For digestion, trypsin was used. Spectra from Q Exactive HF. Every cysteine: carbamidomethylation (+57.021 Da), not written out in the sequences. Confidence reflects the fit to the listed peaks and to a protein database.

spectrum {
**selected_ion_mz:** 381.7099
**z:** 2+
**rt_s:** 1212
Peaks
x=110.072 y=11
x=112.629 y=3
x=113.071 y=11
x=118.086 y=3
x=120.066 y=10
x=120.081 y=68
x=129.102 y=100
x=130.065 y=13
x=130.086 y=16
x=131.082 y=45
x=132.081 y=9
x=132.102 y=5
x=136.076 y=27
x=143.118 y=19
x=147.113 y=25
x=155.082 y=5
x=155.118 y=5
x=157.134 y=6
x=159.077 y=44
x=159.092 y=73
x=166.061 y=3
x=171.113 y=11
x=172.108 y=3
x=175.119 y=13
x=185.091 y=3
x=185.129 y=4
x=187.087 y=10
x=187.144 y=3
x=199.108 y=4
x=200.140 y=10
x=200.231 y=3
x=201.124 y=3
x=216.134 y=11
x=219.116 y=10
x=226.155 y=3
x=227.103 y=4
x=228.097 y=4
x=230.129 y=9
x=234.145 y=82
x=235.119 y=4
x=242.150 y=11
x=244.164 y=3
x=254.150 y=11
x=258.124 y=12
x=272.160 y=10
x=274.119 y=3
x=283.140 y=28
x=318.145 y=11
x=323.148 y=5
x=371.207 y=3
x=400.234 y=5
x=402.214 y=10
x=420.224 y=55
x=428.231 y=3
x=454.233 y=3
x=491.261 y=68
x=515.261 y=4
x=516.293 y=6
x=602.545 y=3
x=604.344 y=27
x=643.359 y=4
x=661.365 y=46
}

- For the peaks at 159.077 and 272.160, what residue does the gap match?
  A gap of 113.083 fits leucine or isoleucine (L/I), residue mass 113.084.

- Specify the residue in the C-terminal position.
  Lysine, written K.

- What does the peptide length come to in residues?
  Residue count: 7.

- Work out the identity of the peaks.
  147.113 y1 +K, 234.145 y2 +S, 420.224 y3 +W, 491.261 y4 +A, 604.344 y5 +L, 661.365 y6 +G, 159.077 b2 +TG, 272.160 b3 +L, 129.102 y1-18, 130.086 y1-17, 216.134 y2-18, 402.214 y3-18, 643.359 y6-18, 254.150 b3-18, 131.082 a2, 244.164 a3, 143.118 internal-GL-28, 157.134 internal-LA-28, 171.113 internal-GL, 185.129 internal-LA, 230.129 internal-AW-28, 242.150 internal-GLA, 258.124 internal-AW, 274.119 internal-WS, 371.207 internal-LAW, 428.231 internal-GLAW, 159.092 immonium W

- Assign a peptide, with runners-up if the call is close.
  1) TGLAWSK [99%]

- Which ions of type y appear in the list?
  y1, y2, y3, y4, y5 and y6.

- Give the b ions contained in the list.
  b2 and b3.